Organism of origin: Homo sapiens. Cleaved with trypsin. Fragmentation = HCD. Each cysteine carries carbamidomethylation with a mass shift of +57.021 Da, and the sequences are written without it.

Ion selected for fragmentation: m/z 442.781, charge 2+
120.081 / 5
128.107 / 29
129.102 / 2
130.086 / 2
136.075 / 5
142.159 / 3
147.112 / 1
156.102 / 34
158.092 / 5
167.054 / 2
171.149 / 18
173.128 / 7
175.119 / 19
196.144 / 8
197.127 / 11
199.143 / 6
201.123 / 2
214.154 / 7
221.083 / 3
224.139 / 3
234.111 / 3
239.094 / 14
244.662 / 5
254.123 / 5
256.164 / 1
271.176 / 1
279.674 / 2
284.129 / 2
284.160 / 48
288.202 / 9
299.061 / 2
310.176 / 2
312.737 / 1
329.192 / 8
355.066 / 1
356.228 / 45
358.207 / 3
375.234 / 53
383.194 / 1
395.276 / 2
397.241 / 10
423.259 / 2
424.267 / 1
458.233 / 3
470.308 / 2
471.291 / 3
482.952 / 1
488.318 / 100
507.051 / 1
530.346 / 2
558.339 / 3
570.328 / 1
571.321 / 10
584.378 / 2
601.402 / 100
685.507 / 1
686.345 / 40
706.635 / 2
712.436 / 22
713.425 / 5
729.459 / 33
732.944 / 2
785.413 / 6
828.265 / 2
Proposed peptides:
#1 [+42.0106]-LQILSLR	99%
Mods: acetylation on the N-terminus
Molecular formula: C40H73N11O11
Monoisotopic mass: 883.5491 Da
Bond coverage: 6 of 6
Protein match: Ras suppressor protein 1 (RSU1, Q15404)
Organism: Homo sapiens
Measured neutral mass: 883.547 Da
Order not fixed by the main ion series: none
Fragment assignments: 128.107 (a1); 156.102 (b1); 158.092 (y1-17); 173.128 (int LS-28); 175.119 (y1); 201.123 (int LS); 244.662 (y4^2+); 256.164 (a2); 271.176 (y2-17); 284.160 (b2); 288.202 (y2); 356.228 (y6-18^2+); 358.207 (y3-17); 375.234 (y3); 397.241 (b3); 470.308 (y4-18); 471.291 (y4-17); 488.318 (y4); 584.378 (y5-17); 601.402 (y5); 712.436 (y6-17); 729.459 (y6)